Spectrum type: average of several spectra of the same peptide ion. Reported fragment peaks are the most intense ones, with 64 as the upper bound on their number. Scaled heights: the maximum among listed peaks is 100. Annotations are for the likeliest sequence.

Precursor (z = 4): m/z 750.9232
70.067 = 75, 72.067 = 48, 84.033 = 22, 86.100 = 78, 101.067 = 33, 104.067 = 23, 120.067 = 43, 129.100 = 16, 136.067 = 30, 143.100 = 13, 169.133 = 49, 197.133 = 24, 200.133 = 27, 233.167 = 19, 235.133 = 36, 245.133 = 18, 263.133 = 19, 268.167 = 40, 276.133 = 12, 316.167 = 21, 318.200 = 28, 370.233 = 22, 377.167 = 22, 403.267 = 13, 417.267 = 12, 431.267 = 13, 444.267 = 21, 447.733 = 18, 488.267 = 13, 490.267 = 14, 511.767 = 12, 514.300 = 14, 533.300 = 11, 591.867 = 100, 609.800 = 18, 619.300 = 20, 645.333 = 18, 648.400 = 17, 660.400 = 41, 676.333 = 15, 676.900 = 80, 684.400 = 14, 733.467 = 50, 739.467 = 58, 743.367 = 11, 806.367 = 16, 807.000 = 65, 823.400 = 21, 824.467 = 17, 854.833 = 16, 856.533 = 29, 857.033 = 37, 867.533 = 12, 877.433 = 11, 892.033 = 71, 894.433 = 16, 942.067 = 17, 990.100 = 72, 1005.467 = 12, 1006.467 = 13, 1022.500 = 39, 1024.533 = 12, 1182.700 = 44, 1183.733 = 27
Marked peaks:
ion	m/z
P immonium	70.067
int PV-CO	169.133
int PV	197.133
b2-H2O	245.133
b2	263.133
int PVA	268.167
int GFA	276.133
int PFA	316.167
y7 2+	370.233
b3	377.167
int AVFL	431.267
int PFAK	444.267
b4	490.267
int PVAVF	514.300
y11 2+	591.867
b5	619.300
y12 2+	648.400
y19 3+	660.400
b6	676.333
y13 2+	676.900
y14 2+	733.467
y7	739.467
b7-NH3	806.367
y15 2+	807.000
b7	823.400
y16 2+	856.533
y16 2+ isotope	857.033
y8	867.533
b8-NH3	877.433
y17 2+	892.033
b8	894.433
y19 2+	990.100
b9-NH3	1005.467
b9-NH3 isotope	1006.467
b9	1022.500
y11	1182.700
Best match: YVNLEGFAQPVAVFLGIPFAKPPLGSLR
How sure: secure
Elemental formula: C145H222N34O35; Share of listed intensity explained: 65%; Bond coverage: 17 of 27; Protein: Carboxylesterase 1D (Ces1d, P16303); Location: 37-64

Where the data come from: Sampled organism(s): Rattus norvegicus. Fragmentation was carried out by CID.